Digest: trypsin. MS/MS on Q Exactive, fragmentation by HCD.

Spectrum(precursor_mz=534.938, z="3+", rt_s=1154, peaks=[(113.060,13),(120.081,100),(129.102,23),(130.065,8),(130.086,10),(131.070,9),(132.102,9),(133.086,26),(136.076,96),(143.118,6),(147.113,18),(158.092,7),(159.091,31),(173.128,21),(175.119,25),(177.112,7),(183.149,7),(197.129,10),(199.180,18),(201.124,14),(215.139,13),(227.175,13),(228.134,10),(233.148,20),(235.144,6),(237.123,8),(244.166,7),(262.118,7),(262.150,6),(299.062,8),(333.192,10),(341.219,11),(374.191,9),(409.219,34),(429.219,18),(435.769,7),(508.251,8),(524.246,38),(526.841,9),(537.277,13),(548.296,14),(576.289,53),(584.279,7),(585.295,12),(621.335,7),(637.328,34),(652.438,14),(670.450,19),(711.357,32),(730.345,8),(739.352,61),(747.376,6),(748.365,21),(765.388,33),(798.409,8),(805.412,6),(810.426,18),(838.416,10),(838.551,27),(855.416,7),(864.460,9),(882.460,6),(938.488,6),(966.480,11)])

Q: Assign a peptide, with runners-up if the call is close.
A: RGQSFYVQIDFSR
Chance of being right: 99%

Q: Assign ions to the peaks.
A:
  120.081 imm(F)
  136.076 imm(Y)
  739.352 b6
  576.289 b5
  524.246 y4
  637.328 y5
  409.219 y3
  765.388 y6
  711.357 a6
  175.119 y1
  748.365 y6-NH3
  429.219 b4
  810.426 a7
  548.296 a5
  966.480 b8
  341.219 internal VQI
  838.416 b7
  228.134 internal VQ
  864.460 y7
  374.191 y6-H2O(2+)
  158.092 y1-NH3
  747.376 y6-H2O
  262.150 y2
  938.488 a8

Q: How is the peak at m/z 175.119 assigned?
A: The identity of the m/z 175.119 peak is y1: the last residue (R), charge 1+.

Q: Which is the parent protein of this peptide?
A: Coagulation factor XIII A chain (F13A1, P00488), residues 79 to 91.

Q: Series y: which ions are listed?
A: y1, y2, y3, y4, y5, y6 and y7.